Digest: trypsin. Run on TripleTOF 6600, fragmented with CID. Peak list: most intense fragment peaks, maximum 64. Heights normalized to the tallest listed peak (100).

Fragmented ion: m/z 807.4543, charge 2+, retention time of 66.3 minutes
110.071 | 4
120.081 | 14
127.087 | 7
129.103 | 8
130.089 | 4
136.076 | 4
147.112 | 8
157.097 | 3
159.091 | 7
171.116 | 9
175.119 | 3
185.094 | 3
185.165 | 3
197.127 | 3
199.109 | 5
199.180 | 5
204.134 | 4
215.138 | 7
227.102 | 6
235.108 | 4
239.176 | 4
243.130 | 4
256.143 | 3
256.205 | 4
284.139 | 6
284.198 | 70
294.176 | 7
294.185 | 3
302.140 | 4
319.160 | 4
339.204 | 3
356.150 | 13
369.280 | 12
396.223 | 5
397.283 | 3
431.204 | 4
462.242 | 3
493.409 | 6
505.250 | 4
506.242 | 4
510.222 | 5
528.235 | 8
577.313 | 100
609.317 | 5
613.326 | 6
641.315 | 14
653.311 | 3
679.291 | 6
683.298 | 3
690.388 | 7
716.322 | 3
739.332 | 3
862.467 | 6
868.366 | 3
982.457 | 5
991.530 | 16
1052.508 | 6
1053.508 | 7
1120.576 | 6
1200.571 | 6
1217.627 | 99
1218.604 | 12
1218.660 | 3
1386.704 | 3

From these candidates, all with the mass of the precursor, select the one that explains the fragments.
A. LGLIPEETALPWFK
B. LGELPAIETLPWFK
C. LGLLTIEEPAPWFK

Selected: A, LGLIPEETALPWFK. Matched fragment ions of the b and y series: 12 for A, 5 for B and 8 for C.

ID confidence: secure
Assignments: {"120.081": "Imm-F", "129.103": "y1-H2O", "130.089": "y1-NH3", "147.112": "y1", "159.091": "Imm-W", "171.116": "b2", "199.109": "int. PE-CO", "227.102": "int. PE", "256.143": "int. PW-CO", "256.205": "a3", "284.139": "int. PW", "284.198": "b3", "294.185": "y2", "356.150": "int. PEE", "397.283": "b4", "528.235": "int. PEETA", "577.313": "y4", "609.317": "y10++", "641.315": "int. PEETAL", "690.388": "y5", "862.467": "y7", "991.530": "y8", "1120.576": "y9", "1200.571": "y10-NH3", "1217.627": "y10"}